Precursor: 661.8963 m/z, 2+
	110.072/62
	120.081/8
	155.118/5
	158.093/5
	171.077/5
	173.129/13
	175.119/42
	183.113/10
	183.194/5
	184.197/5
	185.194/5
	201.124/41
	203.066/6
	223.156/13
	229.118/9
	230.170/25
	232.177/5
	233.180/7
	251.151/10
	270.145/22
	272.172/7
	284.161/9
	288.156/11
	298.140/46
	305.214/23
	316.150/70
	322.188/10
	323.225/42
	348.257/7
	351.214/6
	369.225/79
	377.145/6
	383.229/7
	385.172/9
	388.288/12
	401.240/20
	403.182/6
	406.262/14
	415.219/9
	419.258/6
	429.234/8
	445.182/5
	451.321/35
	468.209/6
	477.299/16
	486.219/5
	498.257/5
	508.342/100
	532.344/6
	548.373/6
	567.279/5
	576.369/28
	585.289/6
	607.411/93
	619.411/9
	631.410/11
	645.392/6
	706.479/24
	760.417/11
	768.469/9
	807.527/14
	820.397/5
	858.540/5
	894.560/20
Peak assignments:
* 173.129 = a2
* 183.113 = b2-18
* 201.124 = b2
* 203.066 = internal SD
* 229.118 = internal DI
* 288.156 = a3
* 298.140 = b3-18
* 305.214 = whole tag
* 316.150 = b3
* 401.240 = a4
* 403.182 = internal SDIS
* 429.234 = b4
* 451.321 = y1
* 498.257 = b5-18
* 508.342 = y2
* 607.411 = y3
* 706.479 = y4
* 807.527 = y5
* 894.560 = y6
Peptide: LSDISTVVGK(+304.21) - 0.99
Modified residues: a TMTpro tag on K10
Elemental formula: C52[13C]7H104N12[15N]2O19
Calculated mass: 1321.7778 Da
Error: +0.2 ppm
Explained intensity: 49%
Measured neutral mass: 1321.778 Da
Order taken from the database: L1-S2

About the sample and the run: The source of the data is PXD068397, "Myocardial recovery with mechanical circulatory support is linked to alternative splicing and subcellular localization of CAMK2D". The sample material stems from Homo sapiens. Proteins were cut into peptides with trypsin. The instrument in this experiment was Q Exactive HF-X. Charge deconvolution was applied to those fragments whose charge was readable.